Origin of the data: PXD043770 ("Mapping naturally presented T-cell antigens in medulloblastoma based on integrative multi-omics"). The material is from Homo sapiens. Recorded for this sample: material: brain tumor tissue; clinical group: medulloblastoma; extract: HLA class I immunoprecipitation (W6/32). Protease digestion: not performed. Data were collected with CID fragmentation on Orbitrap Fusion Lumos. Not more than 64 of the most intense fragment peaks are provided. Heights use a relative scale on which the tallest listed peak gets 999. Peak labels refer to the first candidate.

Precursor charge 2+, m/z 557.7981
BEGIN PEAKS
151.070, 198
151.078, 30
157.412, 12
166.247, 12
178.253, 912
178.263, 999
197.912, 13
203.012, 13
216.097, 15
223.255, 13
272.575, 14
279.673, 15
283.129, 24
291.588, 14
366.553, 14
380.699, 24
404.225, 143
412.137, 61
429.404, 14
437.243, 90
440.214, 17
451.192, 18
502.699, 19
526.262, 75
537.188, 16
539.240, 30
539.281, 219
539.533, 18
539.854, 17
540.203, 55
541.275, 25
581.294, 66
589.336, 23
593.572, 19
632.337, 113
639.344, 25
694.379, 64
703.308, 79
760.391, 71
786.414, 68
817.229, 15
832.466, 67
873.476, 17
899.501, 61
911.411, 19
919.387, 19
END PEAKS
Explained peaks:
ion	m/z
y2	283.129
y4	526.262
y5	639.344
y6	786.414
y7	899.501
b2	216.097
b5	589.336
b7	832.466
Rank 1: SQIFISRTY (90%)
Mods: none
Mass error: -0.2 ppm
Bond coverage: 5 of 8
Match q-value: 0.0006
Protein's organism: Homo sapiens
Neutral mass: 1113.582 Da
Order not shown by the fragments: S1-Q2, S6-R7, T8-Y9